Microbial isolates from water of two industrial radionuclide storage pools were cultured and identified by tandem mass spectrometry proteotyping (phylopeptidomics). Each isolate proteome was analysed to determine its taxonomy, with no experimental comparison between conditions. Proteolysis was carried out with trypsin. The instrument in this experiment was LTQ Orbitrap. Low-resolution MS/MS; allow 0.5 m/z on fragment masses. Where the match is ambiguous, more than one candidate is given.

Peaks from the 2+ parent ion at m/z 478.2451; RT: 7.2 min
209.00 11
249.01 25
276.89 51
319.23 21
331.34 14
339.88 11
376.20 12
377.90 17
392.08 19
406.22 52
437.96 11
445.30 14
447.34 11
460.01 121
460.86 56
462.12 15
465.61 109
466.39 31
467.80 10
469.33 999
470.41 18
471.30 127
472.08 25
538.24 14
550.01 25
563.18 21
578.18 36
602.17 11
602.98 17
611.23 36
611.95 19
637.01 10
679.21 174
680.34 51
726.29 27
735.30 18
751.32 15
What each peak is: 319.23 [y_3 +GSR] | 406.22 [y_4 +S] | 578.18 [y_6 +TA] | 679.21 [y_7 +T] | 276.89 [b_2 +LY] | 550.01 [b_5 +TTA] | 460.01 [y_5-NH3] | 249.01 [a_2] | 469.33 [parent-H2O²⁺] | 680.34 [y_7 iso1]
Interpretation: LYTTASGSR
Estimated confidence: 90%
PTMs: none
Calculated monoisotopic mass: 954.4771 Da
Mass error: -1.5 ppm
Backbone bonds with an ion: 4 of 8
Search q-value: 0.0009
Observed mass: 954.476 Da